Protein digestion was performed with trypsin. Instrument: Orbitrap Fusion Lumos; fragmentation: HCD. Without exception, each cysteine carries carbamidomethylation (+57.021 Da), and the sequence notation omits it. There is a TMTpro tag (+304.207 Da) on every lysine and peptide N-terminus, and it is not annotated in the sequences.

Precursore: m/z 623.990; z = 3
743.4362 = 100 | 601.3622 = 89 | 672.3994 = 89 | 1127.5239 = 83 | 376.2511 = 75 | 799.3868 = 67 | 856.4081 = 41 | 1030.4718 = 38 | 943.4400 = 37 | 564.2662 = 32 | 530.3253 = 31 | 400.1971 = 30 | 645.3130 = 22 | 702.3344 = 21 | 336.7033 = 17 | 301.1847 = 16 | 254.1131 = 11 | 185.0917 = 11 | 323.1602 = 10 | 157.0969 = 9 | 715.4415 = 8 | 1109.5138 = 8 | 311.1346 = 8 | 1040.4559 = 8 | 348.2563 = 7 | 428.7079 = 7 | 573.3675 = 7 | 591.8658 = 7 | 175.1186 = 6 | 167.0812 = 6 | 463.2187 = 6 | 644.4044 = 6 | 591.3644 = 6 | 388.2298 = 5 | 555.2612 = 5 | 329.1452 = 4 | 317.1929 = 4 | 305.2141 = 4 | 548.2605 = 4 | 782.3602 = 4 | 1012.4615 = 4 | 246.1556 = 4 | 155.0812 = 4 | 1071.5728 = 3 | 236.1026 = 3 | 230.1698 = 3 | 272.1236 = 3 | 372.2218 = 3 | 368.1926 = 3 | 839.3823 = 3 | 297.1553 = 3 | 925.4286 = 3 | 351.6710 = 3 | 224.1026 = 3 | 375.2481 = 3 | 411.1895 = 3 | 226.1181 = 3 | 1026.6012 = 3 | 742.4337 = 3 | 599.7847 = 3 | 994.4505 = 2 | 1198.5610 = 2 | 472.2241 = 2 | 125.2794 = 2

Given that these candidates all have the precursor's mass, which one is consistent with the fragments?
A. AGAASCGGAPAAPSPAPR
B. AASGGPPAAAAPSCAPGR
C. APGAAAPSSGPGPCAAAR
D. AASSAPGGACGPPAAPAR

C fits best. b and y ion matches: 2 for A, 2 for B, 26 for C and 3 for D.

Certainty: 0.99
Ion assignments: int PG (155.0812) | int PS-28 (157.0969) | int PS-18 (167.0812) | y1 (175.1186) | int PS (185.0917) | int PGA (226.1181) | y2 (246.1556) | int PSS-18 (254.1131) | int PSS (272.1236) | int PGAA (297.1553) | tag ion (305.2141) | y3 (317.1929) | y6^2 (323.1602) | int PSSG (329.1452) | a1 (348.2563) | y7^2 (351.6710) | int PGAAA (368.1926) | b1 (376.2511) | y4 (388.2298) | y8^2 (400.1971) | y9^2 (428.7079) | y10-18^2 (463.2187) | y10^2 (472.2241) | b3 (530.3253) | y5 (548.2605) | y12-18^2 (555.2612) | y12^2 (564.2662) | a4 (573.3675) | y13^2 (599.7847) | b4 (601.3622) | a5 (644.4044) | y6 (645.3130) | b5 (672.3994) | y7 (702.3344) | a6 (715.4415) | b6 (743.4362) | y8-17 (782.3602) | y8 (799.3868) | y9-17 (839.3823) | y9 (856.4081) | y10-18 (925.4286) | y10 (943.4400) | y11-18 (1012.4615) | y11 (1030.4718) | b10 (1071.5728) | y12-18 (1109.5138) | y12 (1127.5239) | y13 (1198.5610)